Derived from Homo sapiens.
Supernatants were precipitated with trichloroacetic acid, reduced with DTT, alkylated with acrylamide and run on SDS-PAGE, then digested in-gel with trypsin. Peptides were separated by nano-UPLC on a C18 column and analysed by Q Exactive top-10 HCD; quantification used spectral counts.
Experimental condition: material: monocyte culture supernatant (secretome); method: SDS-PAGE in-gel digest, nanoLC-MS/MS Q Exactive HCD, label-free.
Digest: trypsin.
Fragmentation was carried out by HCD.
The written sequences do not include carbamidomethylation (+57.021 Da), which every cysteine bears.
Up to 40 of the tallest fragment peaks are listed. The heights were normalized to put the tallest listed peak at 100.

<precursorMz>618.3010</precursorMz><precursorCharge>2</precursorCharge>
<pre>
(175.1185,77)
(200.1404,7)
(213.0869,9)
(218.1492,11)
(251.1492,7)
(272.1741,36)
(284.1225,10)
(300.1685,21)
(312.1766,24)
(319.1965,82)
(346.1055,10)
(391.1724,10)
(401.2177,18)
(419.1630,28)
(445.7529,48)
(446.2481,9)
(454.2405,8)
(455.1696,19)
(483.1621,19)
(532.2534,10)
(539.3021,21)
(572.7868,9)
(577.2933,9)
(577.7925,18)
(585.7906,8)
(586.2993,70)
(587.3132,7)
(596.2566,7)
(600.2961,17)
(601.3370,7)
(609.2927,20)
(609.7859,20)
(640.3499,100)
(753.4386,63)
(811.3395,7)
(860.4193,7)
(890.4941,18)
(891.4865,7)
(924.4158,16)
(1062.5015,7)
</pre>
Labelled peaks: 175.1185 y1 +R | 312.1766 y2 +H | 539.3021 y4 +NL | 640.3499 y5 +T | 753.4386 y6 +L | 890.4941 y7 +H | 445.7529 y7²⁺ | 346.1055 b3 +[Acetyl]-MGD | 483.1621 b4 +H | 596.2566 b5 +L | 811.3395 b7 +TN | 924.4158 b8 +L | 455.1696 a4 | 609.2927 precursor-H2O²⁺ | 609.7859 precursor-NH3²⁺ | 251.1492 HL internal
Potential peptides:
  [Acetyl]-MGDHLTNLHR (confident)
PTMs: acetylation on the N-terminus | Formula: C51H82N18O16S | Intensity explained: 53% | Backbone bonds with an ion: 7 of 9 | Protein's organism: Homo sapiens | Residues the ladder does not order: M1-D3